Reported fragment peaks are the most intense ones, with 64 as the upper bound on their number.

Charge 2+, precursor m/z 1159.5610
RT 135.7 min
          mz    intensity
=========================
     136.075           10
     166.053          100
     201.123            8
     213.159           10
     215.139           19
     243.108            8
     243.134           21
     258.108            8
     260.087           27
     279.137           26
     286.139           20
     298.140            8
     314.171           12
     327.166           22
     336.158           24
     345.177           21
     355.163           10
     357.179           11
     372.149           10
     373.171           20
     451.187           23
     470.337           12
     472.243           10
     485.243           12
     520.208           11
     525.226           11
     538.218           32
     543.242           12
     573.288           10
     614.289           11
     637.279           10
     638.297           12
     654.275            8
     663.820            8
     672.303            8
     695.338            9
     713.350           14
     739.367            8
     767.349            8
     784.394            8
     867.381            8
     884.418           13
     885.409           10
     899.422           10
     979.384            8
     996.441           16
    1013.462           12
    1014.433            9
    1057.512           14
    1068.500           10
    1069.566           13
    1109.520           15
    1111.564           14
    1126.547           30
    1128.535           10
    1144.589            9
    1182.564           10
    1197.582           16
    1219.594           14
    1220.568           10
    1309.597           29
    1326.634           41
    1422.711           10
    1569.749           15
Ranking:
1) IENQEGIDNIAEILEVSDGLM(ox) (99%)
Monoisotopic mass: 2317.0995 Da; Precursor mass error: +3.4 ppm; Bonds covered: 16 of 20; Protein: Pyruvate kinase (pyk, Q99TG5); Protein positions: 220-240; Organism: Staphylococcus aureus; Neutral mass: 2317.107 Da; Cleavage: one end was not made by the enzyme
Annotated peaks:
y1: 166.053
a2: 215.139
int. NQ: 243.108
b2: 243.134
int. QE: 258.108
int. SDG: 260.087
y2: 279.137
int. GID: 286.139
int. IAE: 314.171
y3: 336.158
b3: 357.179
int. SDGL: 373.171
y4: 451.187
b4: 485.243
y5-18: 520.208
y5: 538.218
y6-64: 573.288
b5: 614.289
y6: 637.279
b6-17: 654.275
b7-17: 767.349
b7: 784.394
b8: 899.422
b9-17: 996.441
b9: 1013.462
b10-17: 1109.520
b10: 1126.547
b11: 1197.582
b12-17: 1309.597
b12: 1326.634
b13-17: 1422.711

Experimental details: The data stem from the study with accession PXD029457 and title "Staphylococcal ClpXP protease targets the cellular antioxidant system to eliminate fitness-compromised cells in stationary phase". Source organism: Staphylococcus aureus. The protease here was trypsin. Data were collected on Orbitrap Fusion Lumos.